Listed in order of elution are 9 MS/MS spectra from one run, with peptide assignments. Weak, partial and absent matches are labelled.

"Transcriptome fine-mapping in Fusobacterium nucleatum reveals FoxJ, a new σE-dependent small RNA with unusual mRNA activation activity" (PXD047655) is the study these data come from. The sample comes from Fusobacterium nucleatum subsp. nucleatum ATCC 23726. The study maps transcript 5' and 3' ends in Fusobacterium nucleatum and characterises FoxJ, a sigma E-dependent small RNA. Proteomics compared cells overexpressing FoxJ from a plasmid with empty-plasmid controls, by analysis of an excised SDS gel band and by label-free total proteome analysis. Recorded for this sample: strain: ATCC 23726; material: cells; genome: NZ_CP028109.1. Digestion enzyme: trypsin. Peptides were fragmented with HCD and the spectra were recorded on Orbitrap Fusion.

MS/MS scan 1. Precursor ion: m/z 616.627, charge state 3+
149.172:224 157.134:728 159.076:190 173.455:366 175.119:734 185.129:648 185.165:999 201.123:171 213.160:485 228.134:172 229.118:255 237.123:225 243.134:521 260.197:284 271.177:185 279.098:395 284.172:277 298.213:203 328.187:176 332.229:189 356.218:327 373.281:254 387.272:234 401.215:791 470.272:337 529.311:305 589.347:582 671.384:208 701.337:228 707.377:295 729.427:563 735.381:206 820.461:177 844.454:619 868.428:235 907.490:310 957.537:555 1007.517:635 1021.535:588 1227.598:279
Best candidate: MKN(deam)ASSGYYDLSKPER at M+1 - 85% or none of these - 15%
Bond coverage: 8 of 15; Protein: Outer membrane autotransporter barrel domain protein (HMPREF0397_1639, D5REK4); Protein positions: 3401-3416; Species: Fusobacterium nucleatum; Neutral mass: 1846.859 Da (M+1 peak); Residues whose order the peaks leave open: M1-A4, G7-Y8, L11-S12, P14-E15
Peaks accounted for: y1 175.12 | y3 401.22 | y4 529.31 | y12^2 701.34 | y6 729.43 | y7 844.45 | y8 1007.52 | y10 1227.60

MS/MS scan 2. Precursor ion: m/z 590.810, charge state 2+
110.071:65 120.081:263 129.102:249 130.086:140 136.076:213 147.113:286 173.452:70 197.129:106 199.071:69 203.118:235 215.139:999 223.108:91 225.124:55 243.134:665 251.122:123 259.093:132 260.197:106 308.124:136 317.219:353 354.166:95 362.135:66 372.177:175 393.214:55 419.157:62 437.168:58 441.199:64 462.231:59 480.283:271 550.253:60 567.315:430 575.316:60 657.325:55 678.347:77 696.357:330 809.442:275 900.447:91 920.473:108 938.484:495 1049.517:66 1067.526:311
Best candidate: IEELESYGIK - 99%
Bond coverage: 9 of 9; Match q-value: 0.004; Protein: Lysine--tRNA ligase (lysS, Q8RG52); Protein positions: 21-30; Species: Fusobacterium nucleatum; Neutral mass: 1179.605 Da; Residues whose order the peaks leave open: none
Peaks accounted for: y1-18 129.10 | y1-17 130.09 | imm. Y 136.08 | y1 147.11 | a2 215.14 | b2-18 225.12 | b2 243.13 | internal EE 259.09 | y2 260.20 | internal SYG 308.12 | y3 317.22 | b3-18 354.17 | b3 372.18 | internal ESYG 437.17 | y4 480.28 | y5 567.32 | y6-18 678.35 | y6 696.36 | y7 809.44 | y8-18 920.47 | y8 938.48 | y9-18 1049.52 | y9 1067.53

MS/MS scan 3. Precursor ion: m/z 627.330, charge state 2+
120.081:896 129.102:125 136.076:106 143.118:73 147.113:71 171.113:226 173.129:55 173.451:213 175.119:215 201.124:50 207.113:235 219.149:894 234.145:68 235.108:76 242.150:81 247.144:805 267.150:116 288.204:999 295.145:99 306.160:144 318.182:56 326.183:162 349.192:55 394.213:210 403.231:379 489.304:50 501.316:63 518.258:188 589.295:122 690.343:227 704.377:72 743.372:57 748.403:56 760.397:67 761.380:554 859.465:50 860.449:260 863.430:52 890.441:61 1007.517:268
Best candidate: VFFVATAN(deam)DLR - 99%
Bond coverage: 9 of 10; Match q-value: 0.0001; Protein: Lon protease (lon, Q8RHK0); Protein positions: 459-469; Species: Fusobacterium nucleatum; Neutral mass: 1252.645 Da; Residues whose order the peaks leave open: V1-F2
Peaks accounted for: imm. F 120.08 | internal VA-28 143.12 | internal VA 171.11 | y1 175.12 | a2 219.15 | b2 247.14 | internal FF-28 267.15 | y2 288.20 | internal FF 295.15 | internal FVA 318.18 | b3 394.21 | y3 403.23 | y4 518.26 | y5 589.30 | y6 690.34 | y7-18 743.37 | y7 761.38 | y8 860.45 | y9 1007.52

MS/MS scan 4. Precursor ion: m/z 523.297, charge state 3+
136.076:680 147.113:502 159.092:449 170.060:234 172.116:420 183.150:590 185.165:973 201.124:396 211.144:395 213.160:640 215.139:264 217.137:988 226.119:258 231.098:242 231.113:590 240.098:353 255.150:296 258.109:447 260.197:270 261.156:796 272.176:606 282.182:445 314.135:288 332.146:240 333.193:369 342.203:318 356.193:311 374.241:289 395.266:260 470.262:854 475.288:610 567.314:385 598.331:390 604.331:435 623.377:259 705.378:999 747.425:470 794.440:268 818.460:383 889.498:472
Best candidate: no reliable match
Neutral mass: 1566.869 Da

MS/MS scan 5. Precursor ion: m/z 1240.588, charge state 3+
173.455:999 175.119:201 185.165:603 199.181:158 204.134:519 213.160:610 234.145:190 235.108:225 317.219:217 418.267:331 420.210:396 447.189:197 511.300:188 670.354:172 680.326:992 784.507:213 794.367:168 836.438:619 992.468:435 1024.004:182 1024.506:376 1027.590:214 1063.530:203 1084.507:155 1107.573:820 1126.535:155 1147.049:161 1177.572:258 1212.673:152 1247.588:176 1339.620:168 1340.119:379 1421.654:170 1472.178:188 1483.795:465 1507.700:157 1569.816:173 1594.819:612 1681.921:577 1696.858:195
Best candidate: IVFSSTAATYGEAEN(deam)MPILETDRTEPTNPYGESK - 40% or none of these - 60%
Neutral mass: 3718.742 Da
Peaks accounted for: a2 185.17 | b2 213.16 | y2 234.15 | y4 420.21 | internal PYGE 447.19 | y6 680.33 | y7 794.37 | y9 992.47 | y18^2 1024.00 | y18^2 iso1 1024.51 | y20^2 1147.05 | y24^2 1340.12 | y25^2 1421.65 | y26^2 1472.18 | y27^2 1507.70

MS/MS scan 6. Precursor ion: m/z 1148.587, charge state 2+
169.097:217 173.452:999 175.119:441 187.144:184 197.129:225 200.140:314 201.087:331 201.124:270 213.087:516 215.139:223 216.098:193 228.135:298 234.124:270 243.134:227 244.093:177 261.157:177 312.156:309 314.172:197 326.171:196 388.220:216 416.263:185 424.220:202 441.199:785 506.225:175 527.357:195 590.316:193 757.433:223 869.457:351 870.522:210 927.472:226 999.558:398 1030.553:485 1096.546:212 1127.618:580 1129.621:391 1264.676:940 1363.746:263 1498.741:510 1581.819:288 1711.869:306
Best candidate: EALENGVSMVHQELNQVLQR at M+2 - 90% or EALEN(deam)GVSMVHQELNQVLQR at M+1 - 10%
The extra dalton could be deamidation or an isotope peak.
Bond coverage: 12 of 19; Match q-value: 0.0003; Protein: Galactose/methyl galactoside import ATP-binding protein MglA (mglA, Q8REE1); Protein positions: 78-97; Species: Fusobacterium nucleatum; Neutral mass: 2295.159 Da (M+2 peak); Residues whose order the peaks leave open: E1-A2, E4-N5, G6-V7, S8-M9, N15-V17, L18-Q19
Peaks accounted for (first sequence): y1 175.12 | b2 201.09 | b3 314.17 | y3 416.26 | y6 757.43 | y15^2 869.46 | y7 870.52 | y8 999.56 | y9 1127.62 | y10 1264.68 | y11 1363.75 | y13 1581.82

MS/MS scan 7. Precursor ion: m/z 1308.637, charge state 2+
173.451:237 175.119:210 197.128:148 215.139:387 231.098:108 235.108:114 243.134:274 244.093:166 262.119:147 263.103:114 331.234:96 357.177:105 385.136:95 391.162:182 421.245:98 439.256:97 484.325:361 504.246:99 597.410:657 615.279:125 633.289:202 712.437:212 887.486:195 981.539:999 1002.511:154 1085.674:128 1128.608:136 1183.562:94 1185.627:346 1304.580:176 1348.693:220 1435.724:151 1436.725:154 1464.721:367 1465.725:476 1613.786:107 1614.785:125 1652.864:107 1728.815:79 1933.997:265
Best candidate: DFLDALDENRDPLVDGEAGLEAIK at M+1 - 60% or none of these - 40%
Neutral mass: 2615.259 Da (M+1 peak)
Peaks accounted for: a2 235.11 | b2 263.10 | y3 331.23 | y9 887.49 | y10 1002.51 | b11 1304.58 | b14 1613.79 | b14 iso1 1614.79 | b15 1728.82

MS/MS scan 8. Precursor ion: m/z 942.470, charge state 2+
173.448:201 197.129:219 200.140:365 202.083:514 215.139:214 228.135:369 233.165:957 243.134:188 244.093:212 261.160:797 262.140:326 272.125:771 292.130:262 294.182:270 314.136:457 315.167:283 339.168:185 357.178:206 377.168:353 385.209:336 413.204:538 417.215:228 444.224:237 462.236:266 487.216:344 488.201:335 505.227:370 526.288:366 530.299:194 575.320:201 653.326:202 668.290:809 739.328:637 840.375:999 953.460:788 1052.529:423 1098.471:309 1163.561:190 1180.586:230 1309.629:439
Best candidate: LFSNIEQVITAYQN(deam)DK - 50% or IFSNIEQVITAYQN(deam)DK - 50%
These differ only by I and L, which have the same mass.
Neutral mass: 1882.925 Da
Peaks accounted for (first sequence): internal IT-18 197.13 | internal NI-28 200.14 | internal SN 202.08 | internal IT 215.14 | internal NI 228.14 | a2 233.17 | internal IE 243.13 | internal QN(deam) 244.09 | b2 261.16 | y2 262.14 | internal YQ 292.13 | internal SNI 315.17 | internal NIE-18 339.17 | internal NIE 357.18 | y3 377.17 | b4-18 444.22 | b4 462.24 | y4-18 487.22 | y4-17 488.20 | y4 505.23 | b5 575.32 | y5 668.29 | y6 739.33 | y7 840.38 | y8 953.46 | y9 1052.53 | y10-17 1163.56 | y10 1180.59 | y11 1309.63

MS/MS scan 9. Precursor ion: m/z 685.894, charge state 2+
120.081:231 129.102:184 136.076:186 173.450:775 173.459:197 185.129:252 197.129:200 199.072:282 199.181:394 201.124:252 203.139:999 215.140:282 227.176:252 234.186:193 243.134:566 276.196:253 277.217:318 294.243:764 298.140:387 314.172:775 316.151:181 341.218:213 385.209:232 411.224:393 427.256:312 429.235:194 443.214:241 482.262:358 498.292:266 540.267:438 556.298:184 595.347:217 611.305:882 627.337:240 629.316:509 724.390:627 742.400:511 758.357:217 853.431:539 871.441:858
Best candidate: ESVLEAIELALLA - 99%
Bond coverage: 6 of 12; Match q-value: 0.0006; Protein: Transcription termination/antitermination protein NusA (nusA, D5RDJ3); Protein positions: 25-37; Species: Fusobacterium nucleatum; Neutral mass: 1369.773 Da; Residues whose order the peaks leave open: E1-V3, E5-A6, L9-L11, L12-A13
Peaks accounted for: y2-18 185.13 | b2-18 199.07 | internal LL-28 199.18 | y2 203.14 | internal LE-28 215.14 | internal LL 227.18 | internal LE 243.13 | b3-18 298.14 | internal LEA 314.17 | b3 316.15 | b4-18 411.22 | internal LEAI 427.26 | b4 429.24 | internal EAIE 443.21 | b5-18 540.27 | b6-18 611.31 | b6 629.32 | b7-18 724.39 | b7 742.40 | b8-18 853.43 | b8 871.44